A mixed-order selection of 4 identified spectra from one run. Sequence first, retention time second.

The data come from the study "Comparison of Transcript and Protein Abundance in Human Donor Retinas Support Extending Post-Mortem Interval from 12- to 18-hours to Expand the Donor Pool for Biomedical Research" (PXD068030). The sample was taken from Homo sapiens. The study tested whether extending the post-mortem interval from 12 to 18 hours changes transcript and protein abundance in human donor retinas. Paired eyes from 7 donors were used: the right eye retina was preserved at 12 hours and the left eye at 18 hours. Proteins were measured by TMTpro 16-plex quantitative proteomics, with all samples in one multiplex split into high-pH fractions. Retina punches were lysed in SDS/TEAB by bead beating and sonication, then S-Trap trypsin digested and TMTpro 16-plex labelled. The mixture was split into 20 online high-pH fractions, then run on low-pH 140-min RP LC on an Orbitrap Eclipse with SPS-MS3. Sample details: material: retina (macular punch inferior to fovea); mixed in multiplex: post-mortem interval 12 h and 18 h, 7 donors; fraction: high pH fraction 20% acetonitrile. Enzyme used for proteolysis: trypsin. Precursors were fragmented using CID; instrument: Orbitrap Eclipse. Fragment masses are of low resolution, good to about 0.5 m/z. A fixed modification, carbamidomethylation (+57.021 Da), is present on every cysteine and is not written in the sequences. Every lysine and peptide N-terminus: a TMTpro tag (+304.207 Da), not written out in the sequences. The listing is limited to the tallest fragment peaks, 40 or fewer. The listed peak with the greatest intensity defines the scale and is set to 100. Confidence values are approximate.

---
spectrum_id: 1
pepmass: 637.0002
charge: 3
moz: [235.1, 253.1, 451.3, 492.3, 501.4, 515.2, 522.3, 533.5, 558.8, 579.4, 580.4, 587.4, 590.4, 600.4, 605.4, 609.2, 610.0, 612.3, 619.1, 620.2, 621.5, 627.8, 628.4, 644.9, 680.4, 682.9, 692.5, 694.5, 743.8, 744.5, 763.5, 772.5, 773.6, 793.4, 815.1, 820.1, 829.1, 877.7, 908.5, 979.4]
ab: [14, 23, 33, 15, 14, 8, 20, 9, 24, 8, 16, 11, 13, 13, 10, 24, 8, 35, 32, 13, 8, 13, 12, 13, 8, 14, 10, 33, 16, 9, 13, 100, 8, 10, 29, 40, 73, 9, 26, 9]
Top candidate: VEMEDAHTAVVGIPH 99%
Fragment matches: 235.1 [y2-18], 253.1 [y2], 501.4 [y10^2], 515.2 [b2-18], 522.3 [y5], 533.5 [b2], 558.8 [y11^2 or b7^2], 600.4 [b8-18^2], 621.5 [y6], 644.9 [b9^2], 692.5 [y7], 694.5 [b10^2], 743.8 [b11^2], 763.5 [b12-18^2], 772.5 [b12^2], 793.4 [b4 or y8], 820.1 [b13-18^2], 829.1 [b13^2], 877.7 [b14^2], 908.5 [b5], 979.4 [b6]
RT: 54.2 min

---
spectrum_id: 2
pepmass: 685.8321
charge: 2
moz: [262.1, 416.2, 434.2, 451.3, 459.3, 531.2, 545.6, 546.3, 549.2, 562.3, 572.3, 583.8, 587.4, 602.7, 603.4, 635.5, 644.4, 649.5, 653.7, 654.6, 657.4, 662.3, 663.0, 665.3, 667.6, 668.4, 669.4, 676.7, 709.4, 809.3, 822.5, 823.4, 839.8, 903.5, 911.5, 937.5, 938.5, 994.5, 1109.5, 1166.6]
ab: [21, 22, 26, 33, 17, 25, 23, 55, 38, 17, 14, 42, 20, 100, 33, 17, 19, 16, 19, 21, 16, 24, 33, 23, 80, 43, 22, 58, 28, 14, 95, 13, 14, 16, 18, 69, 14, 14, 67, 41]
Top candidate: EQFLDGDGW 99%
Fragment matches: 262.1 [y2], 416.2 [y4-18], 434.2 [y4 or b1], 531.2 [y5-18], 549.2 [y5], 562.3 [b2], 644.4 [y6-18], 662.3 [y6], 676.7 [p-18^2], 709.4 [b3], 809.3 [y7], 822.5 [b4], 823.4 [b4 isotope], 937.5 [y8], 938.5 [y8 isotope], 994.5 [b6], 1109.5 [b7], 1166.6 [b8]
RT: 81.0 min

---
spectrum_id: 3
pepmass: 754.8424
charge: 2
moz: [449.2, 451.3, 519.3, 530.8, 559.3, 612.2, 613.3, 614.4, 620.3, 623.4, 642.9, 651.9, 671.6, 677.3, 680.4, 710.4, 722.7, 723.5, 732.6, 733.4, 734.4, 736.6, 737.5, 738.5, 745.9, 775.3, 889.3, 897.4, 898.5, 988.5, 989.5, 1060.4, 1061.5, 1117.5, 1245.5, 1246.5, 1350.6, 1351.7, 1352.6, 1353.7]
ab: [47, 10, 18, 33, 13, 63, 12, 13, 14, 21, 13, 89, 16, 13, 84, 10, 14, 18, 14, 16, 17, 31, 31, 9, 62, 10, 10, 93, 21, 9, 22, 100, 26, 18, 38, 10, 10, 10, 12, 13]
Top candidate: GGGGSGGYYGQGGM 99%
Fragment matches: 449.2 [y5], 612.2 [y6], 613.3 [y6 isotope], 620.3 [b5], 677.3 [b6], 734.4 [b7], 745.9 [p-18^2], 775.3 [y7], 889.3 [y9], 897.4 [b8], 898.5 [b8 isotope], 1060.4 [b9], 1061.5 [b9 isotope], 1117.5 [b10], 1245.5 [b11], 1246.5 [b11 isotope]
RT: 41.9 min

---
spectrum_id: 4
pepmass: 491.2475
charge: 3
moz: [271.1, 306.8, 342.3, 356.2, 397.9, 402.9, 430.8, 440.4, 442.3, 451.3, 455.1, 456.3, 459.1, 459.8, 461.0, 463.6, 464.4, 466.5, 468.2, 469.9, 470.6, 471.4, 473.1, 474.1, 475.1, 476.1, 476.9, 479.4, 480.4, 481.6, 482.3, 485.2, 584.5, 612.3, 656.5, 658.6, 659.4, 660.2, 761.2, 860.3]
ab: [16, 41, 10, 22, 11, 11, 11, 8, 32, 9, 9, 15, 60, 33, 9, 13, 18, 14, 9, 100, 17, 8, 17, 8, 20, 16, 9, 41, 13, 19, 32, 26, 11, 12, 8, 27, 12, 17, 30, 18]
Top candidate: HVAVTNM[Oxidation]NEH 99%
Fragment matches: 271.1 [b2^2], 306.8 [b3^2], 356.2 [b4^2], 397.9 [b5-18^2], 430.8 [y7^2], 442.3 [b1], 466.5 [y8^2], 584.5 [a3], 612.3 [b3], 660.2 [y5], 761.2 [y6], 860.3 [y7]
RT: 21.7 min